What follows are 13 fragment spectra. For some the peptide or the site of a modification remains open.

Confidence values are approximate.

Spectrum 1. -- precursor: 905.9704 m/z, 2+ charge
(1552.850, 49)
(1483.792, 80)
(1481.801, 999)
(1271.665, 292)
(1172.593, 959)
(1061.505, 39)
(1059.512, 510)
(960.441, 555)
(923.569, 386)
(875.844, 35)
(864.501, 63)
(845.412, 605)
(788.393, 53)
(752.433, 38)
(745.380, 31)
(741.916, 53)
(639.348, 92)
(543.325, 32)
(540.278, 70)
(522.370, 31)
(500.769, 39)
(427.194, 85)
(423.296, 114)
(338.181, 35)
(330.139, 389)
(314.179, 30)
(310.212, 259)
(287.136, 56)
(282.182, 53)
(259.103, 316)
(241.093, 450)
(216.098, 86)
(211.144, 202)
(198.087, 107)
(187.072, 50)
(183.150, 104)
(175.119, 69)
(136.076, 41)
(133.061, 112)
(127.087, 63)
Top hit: [Carbamyl]-SQAPLVLVDGSSYLYR
Estimated confidence: probable
Cleavages seen: 11 of 15
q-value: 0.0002
Protein: DNA polymerase I (polA, Q9HT80)
Ions assigned: [(136.08, "Y immonium"), (175.12, "y1"), (183.15, "int. PL-CO"), (211.14, "int. PL"), (241.09, "b2-H2O"), (259.10, "b2"), (282.18, "int. APL"), (310.21, "int. PLV"), (330.14, "b3"), (338.18, "y2"), (423.30, "int. PLVL"), (427.19, "b4"), (540.28, "b5"), (639.35, "b6"), (752.43, "b7"), (788.39, "y6"), (845.41, "y7"), (960.44, "y8"), (1059.51, "y9"), (1172.59, "y10"), (1271.67, "y11"), (1481.80, "y13"), (1552.85, "y14")]

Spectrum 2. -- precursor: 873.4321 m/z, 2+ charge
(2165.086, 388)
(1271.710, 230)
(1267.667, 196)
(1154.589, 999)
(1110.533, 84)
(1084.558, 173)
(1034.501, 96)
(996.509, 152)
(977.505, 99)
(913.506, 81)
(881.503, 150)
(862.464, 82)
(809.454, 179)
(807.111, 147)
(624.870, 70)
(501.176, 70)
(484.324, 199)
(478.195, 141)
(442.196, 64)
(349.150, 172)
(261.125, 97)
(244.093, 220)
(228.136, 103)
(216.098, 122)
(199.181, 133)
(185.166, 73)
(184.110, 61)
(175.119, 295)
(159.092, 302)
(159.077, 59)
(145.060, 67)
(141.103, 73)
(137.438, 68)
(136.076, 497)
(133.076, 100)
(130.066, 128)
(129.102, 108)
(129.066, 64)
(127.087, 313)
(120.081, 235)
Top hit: YANEIASDFSYPVIR at M+1
Estimated confidence: confident
Cleavages seen: 7 of 14
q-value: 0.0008
Protein: Glycerol-3-phosphate acyltransferase (plsB, Q9HXW7)
Ions assigned: [(120.08, "F immonium"), (136.08, "Y immonium"), (159.08, "int. AS"), (175.12, "y1"), (216.10, "int. NE-CO"), (244.09, "int. NE"), (261.13, "int. YP"), (349.15, "b3"), (478.20, "b4"), (484.32, "y4"), (881.50, "y7"), (996.51, "y8"), (1154.59, "y10"), (1267.67, "y11")]

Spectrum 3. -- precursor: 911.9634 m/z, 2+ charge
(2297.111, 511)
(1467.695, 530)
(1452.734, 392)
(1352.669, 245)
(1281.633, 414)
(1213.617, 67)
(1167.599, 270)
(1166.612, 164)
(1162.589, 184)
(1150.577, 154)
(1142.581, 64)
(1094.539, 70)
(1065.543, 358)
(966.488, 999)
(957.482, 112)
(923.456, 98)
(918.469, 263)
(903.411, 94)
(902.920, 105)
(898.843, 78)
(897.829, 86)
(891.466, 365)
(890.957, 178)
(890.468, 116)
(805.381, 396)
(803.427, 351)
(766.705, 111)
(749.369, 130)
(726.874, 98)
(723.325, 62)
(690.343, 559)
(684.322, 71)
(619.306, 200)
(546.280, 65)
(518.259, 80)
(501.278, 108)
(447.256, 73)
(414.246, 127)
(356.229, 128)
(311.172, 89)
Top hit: LAK[Carbamyl]DADTVYLATDLDR
Estimated confidence: probable
Cleavages seen: 9 of 15
Protein: DNA topoisomerase 1 (topA, Q9HZJ5)
Ions assigned: [(356.23, "b3"), (518.26, "y4"), (619.31, "y5"), (690.34, "y6"), (803.43, "y7"), (966.49, "y8"), (1166.61, "y10"), (1281.63, "y11"), (1352.67, "y12"), (1467.70, "y13")]

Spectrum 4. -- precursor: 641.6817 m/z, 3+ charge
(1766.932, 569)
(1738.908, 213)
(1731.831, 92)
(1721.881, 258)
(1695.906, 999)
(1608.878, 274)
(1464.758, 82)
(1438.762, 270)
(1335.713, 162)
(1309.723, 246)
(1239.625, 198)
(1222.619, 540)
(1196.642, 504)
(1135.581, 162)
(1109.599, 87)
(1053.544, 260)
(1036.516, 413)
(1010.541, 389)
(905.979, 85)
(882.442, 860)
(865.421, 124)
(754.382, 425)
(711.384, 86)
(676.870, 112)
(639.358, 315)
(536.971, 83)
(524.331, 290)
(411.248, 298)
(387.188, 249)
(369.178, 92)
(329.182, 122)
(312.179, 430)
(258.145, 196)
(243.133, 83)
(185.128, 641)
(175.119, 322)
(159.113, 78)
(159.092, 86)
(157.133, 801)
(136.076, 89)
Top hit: unidentified

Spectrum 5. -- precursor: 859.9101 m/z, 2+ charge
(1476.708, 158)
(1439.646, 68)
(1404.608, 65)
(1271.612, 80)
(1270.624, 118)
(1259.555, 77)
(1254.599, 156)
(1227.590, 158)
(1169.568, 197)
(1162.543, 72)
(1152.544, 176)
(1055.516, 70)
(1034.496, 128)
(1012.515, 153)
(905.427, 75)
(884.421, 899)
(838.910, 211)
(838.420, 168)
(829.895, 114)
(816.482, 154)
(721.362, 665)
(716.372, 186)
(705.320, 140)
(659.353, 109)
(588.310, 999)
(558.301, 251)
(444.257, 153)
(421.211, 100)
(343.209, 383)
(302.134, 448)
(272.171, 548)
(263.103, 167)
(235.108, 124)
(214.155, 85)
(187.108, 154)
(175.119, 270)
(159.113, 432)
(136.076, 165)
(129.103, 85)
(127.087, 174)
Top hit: SVDFTNK[Carbamyl]YYNTPAR
Estimated confidence: probable
Cleavages seen: 11 of 13
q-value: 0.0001
Protein: L-arginine-binding protein (aotJ, G3XD47)
Ions assigned: [(136.08, "Y immonium"), (159.11, "a2"), (175.12, "y1"), (187.11, "b2"), (235.11, "int. DF-CO"), (263.10, "int. DF"), (302.13, "b3"), (343.21, "y3"), (444.26, "y4"), (558.30, "y5"), (721.36, "y6"), (884.42, "y7"), (1055.52, "y8"), (1152.54, "y9-NH3"), (1169.57, "y9"), (1270.62, "y10")]

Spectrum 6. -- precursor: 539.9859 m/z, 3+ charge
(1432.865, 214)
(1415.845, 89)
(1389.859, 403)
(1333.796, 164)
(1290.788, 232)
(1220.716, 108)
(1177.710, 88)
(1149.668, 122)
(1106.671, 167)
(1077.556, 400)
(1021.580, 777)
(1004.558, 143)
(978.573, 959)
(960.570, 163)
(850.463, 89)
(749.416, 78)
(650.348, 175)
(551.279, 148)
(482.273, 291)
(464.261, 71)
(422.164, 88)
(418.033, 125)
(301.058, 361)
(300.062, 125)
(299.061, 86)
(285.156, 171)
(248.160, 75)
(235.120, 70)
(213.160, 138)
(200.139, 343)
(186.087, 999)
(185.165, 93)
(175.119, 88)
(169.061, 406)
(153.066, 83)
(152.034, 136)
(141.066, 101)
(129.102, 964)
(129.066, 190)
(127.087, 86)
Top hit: GQVLAKPGTIK[Carbamyl]PHTK
Estimated confidence: possible
Other possibilities: GQVLAK[Carbamyl]PGTIKPHTK [unlikely]
Ions assigned, assuming the first: [(129.10, "y1-H2O"), (169.06, "b2-NH3"), (186.09, "b2"), (248.16, "y2"), (285.16, "b3"), (464.26, "y4-H2O"), (482.27, "y4"), (1004.56, "y9-NH3"), (1021.58, "y9"), (1149.67, "y10"), (1220.72, "y11"), (1333.80, "y12"), (1415.85, "y13-NH3"), (1432.87, "y13")]

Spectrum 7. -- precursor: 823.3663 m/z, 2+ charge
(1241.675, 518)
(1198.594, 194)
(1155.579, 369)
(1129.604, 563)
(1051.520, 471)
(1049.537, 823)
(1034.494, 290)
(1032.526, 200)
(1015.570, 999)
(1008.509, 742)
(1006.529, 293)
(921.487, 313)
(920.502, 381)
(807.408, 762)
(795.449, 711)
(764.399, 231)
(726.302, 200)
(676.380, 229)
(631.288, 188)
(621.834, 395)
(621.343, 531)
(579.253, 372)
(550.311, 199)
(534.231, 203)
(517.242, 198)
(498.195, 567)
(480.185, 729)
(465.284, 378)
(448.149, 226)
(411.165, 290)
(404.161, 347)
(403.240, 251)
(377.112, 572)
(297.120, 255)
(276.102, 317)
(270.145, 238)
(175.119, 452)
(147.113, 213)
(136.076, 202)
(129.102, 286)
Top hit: DNM[Oxidation]AFSLDDK[Carbamyl]FQR
Estimated confidence: unlikely
Ions assigned: [(175.12, "y1"), (377.11, "b3"), (448.15, "b4"), (621.34, "y4"), (1034.49, "y8-NH3"), (1051.52, "y8"), (1198.59, "y9")]

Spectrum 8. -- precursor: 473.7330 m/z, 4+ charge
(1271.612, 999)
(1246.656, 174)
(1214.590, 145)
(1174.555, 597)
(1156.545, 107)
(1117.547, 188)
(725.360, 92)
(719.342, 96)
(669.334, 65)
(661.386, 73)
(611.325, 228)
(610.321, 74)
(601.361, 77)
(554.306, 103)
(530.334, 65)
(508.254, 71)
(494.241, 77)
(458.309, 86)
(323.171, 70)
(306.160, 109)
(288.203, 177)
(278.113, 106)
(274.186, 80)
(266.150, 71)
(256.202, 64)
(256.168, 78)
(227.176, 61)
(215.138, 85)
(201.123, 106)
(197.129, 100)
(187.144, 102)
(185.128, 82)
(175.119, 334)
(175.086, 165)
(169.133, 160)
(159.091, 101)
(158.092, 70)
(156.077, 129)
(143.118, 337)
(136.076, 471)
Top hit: GGYFPVPPVDH[Carbamidomethyl]DHEIR
Estimated confidence: unlikely
Other possibilities: GGYFPVPPVD[Carbamidomethyl]HDHEIR [unlikely]; GGYFPVPPVDHDH[Carbamidomethyl]EIR [unlikely]
Ions assigned, assuming the first: [(136.08, "Y immonium"), (158.09, "y1-NH3"), (169.13, "int. PV-CO"), (175.12, "y1"), (197.13, "int. PV"), (278.11, "b3"), (288.20, "y2"), (554.31, "y4"), (669.33, "y5"), (725.36, "y12-H2O^2+"), (1156.55, "y9-H2O"), (1174.56, "y9"), (1271.61, "y10")]

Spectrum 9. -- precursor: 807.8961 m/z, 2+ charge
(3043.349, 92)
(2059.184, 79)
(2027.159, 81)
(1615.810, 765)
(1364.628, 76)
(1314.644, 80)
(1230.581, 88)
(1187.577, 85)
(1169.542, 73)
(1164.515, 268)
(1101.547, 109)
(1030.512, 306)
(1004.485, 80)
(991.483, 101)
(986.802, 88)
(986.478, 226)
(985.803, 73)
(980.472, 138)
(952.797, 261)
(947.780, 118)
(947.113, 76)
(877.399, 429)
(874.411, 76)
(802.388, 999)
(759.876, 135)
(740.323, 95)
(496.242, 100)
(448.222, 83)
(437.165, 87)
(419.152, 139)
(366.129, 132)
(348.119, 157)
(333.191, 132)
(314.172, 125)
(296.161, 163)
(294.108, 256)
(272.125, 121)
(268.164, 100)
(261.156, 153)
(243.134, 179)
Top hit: ELAAEAGK[Carbamyl]PAWDWK
Estimated confidence: probable
Cleavages seen: 8 of 13
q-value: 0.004
Protein: Polyribonucleotide nucleotidyltransferase (pnp, Q9HV59)
Ions assigned: [(243.13, "b2"), (272.13, "int. AAE"), (296.16, "b3-H2O"), (314.17, "b3"), (333.19, "y2"), (448.22, "y3"), (496.24, "b5-H2O"), (802.39, "y6"), (1030.51, "y8"), (1101.55, "y9"), (1230.58, "y10")]

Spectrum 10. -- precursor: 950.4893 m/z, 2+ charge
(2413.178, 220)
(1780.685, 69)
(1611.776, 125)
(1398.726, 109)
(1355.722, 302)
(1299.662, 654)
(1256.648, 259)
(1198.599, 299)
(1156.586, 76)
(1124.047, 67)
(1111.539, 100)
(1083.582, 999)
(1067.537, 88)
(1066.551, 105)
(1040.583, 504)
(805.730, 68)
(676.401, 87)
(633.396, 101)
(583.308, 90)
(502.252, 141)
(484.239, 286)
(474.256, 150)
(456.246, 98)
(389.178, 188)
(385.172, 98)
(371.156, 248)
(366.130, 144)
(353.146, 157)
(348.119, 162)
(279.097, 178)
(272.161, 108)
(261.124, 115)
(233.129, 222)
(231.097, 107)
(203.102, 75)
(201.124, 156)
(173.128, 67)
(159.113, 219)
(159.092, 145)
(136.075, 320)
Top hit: ETTGLVTDPYFSGTK[Carbamyl]LK
Estimated confidence: unlikely
Other possibilities: ETTGLVTDPYFSGTKLK[Carbamyl] [unlikely]
Ions assigned, assuming the first: [(136.08, "Y immonium"), (173.13, "int. VT-CO"), (201.12, "int. VT"), (203.10, "a2"), (231.10, "b2"), (233.13, "int. PY-CO"), (261.12, "int. PY"), (272.16, "int. TGL"), (371.16, "b4-H2O"), (474.26, "a5"), (484.24, "b5-H2O"), (502.25, "b5"), (583.31, "b6-H2O"), (676.40, "y6"), (1066.55, "y9-NH3"), (1083.58, "y9"), (1198.60, "y10"), (1299.66, "y11"), (1398.73, "y12")]

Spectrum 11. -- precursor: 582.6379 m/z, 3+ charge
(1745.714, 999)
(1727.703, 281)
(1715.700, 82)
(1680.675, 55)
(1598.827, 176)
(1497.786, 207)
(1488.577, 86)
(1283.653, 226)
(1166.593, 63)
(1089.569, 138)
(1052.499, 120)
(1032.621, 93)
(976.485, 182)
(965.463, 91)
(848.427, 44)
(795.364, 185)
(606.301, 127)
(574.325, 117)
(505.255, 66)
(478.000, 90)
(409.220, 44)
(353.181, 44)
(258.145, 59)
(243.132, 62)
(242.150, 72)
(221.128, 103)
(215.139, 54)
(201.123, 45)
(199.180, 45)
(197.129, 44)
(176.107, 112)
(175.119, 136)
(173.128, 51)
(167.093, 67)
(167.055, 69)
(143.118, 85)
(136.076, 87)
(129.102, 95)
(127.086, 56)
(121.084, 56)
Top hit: FTTIH[Carbamidomethyl]IQELTC[Carbamidomethyl]VAR
Estimated confidence: likely
Other possibilities: [Carbamidomethyl]-FTTIHIQELTC[Carbamidomethyl]VAR [unlikely]
Protein: DNA-directed RNA polymerase subunit beta (rpoB, Q51561)
Ions assigned, assuming the first: [(175.12, "y1"), (221.13, "a2"), (409.22, "int. TIH[Carbamidomethyl]"), (505.26, "y4"), (606.30, "y5"), (848.43, "y7"), (976.49, "y8"), (1089.57, "y9"), (1283.65, "y10"), (1497.79, "y12"), (1598.83, "y13")]

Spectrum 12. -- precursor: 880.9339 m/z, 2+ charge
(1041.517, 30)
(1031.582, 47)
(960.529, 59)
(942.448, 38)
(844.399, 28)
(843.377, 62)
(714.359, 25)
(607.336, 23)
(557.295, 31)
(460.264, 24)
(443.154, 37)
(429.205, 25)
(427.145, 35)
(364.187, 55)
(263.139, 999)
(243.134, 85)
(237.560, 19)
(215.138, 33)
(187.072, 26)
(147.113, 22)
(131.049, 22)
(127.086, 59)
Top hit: LEEGEEGVVVLDQTPF
Estimated confidence: probable
Cleavages seen: 7 of 15
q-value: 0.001
Protein: Alanine--tRNA ligase (alaS, Q9I553)
Peptide ends: one end was not made by the enzyme
Ions assigned: [(187.07, "int. EG"), (215.14, "a2"), (243.13, "b2"), (263.14, "y2"), (364.19, "y3"), (429.21, "b4"), (843.38, "b8"), (942.45, "b9"), (1041.52, "b10")]

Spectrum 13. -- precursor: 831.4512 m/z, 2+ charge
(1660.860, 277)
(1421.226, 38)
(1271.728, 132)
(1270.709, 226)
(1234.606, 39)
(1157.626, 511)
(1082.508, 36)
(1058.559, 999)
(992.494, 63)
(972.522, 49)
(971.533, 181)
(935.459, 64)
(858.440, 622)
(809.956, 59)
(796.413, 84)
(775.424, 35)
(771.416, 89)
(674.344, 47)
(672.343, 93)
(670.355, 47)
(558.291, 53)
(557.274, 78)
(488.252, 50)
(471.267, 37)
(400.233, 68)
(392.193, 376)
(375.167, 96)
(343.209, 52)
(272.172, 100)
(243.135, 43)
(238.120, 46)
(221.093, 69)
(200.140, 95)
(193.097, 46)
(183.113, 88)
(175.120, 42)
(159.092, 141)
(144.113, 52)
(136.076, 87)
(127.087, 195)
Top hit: ELGRFSPALTERER at M+1
Estimated confidence: unlikely
Other possibilities: FNRRFHLSSMLPR at M+1 [unlikely]
Ions assigned, assuming the first: [(175.12, "y1"), (243.14, "b2"), (670.36, "b12-H2O^2+"), (672.34, "b6-H2O"), (858.44, "b8"), (971.53, "b9"), (1058.56, "y9")]

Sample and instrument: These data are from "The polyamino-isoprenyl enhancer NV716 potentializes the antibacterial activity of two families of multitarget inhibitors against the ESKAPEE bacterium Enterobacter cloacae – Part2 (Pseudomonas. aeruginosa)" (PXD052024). The sample was taken from Pseudomonas aeruginosa BWHPSA046. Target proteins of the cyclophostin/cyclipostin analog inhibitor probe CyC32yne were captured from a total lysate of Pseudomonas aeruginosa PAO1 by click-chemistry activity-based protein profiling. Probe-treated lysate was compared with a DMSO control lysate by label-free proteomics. Enzymatic digestion was performed using trypsin. Which instrument? Q Exactive Plus. Where isotope peaks gave a fragment's charge, it was converted to its singly charged m/z.